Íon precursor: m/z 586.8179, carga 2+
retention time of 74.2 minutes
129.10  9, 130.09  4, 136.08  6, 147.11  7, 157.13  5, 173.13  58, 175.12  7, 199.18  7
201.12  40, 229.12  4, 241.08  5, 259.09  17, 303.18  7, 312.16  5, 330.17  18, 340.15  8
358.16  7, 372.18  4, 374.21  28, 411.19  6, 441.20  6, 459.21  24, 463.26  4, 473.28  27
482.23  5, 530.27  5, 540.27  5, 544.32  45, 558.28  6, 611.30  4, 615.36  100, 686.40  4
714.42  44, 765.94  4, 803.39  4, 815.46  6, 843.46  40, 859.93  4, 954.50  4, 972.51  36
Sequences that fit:
- SLEEVAAVAQR (firm, 99%)
Formula: C49H85N15O18 | Calculated monoisotopic mass: 1171.6197 Da | Explained intensity: 87% | Neutral mass: 1171.621 Da
Peak assignments:
y1 175.12
y2 303.18
y3 374.21
y4 473.28
y5 544.32
y6 615.36
y7 714.42
y8 843.46
y9 972.51
b2 201.12
b3 330.17
b4 459.21
b5 558.28
y9-H2O 954.50
b3-H2O 312.16
b4-H2O 441.20
b5-H2O 540.27
b6-H2O 611.30
a2 173.13
internal-EV 229.12
internal-EE-H2O 241.08
internal-EE 259.09
internal-EEV-H2O 340.15
internal-EEV 358.16
internal-LEE 372.18

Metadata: Sample conditions: material: cell lysate; treatment: vehicle (DMSO); time: 4 h. The enzyme used for digestion was trypsin. The instrument in this experiment was Orbitrap Fusion.